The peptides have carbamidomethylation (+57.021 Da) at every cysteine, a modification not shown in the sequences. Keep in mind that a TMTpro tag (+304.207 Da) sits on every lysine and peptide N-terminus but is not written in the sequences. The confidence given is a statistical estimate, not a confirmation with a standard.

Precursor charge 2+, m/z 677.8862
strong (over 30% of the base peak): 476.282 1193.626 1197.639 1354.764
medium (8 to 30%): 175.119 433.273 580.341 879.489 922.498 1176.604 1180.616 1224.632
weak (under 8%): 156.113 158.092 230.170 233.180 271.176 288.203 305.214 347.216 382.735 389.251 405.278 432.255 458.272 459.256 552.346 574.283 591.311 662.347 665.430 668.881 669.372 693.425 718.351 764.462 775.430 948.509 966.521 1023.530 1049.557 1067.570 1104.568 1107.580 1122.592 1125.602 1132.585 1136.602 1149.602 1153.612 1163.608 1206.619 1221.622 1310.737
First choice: QFIADSTLR
Certainty: 0.99
Also possible: none close
Mods: only the fixed ones
Calculated monoisotopic mass: 1353.7577 Da
Precursor error: +0.1 ppm
Bonds covered: 8 of 8
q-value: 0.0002
Stretches of unproven order: none
Labelled peaks: 175.12 is y1, 288.20 is y2, 389.25 is y3, 476.28 is y4, 591.31 is y5, 662.35 is y6, 775.43 is y7, 922.50 is y8, 433.27 is b1, 580.34 is b2, 693.43 is b3, 764.46 is b4, 879.49 is b5, 966.52 is b6, 1067.57 is b7, 158.09 is y1-NH3, 271.18 is y2-NH3, 458.27 is y4-H2O, 459.26 is y4-NH3, 574.28 is y5-NH3, 948.51 is b6-H2O, 1049.56 is b7-H2O, 405.28 is a1, 552.35 is a2, 665.43 is a3, 668.88 is parent-H2O²⁺, 669.37 is parent-NH3²⁺, 1354.76 is parent, 305.21 is intact tag

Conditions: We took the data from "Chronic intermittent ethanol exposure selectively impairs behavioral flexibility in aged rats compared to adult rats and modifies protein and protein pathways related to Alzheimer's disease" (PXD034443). The sample under study is from Rattus norvegicus. Experimental condition: material: hippocampus; time: aged (70 weeks old at start); tmt mix: ethanol gavage and water gavage rats; fraction: 4. The proteins had been digested by trypsin. Recorded on Q Exactive HF.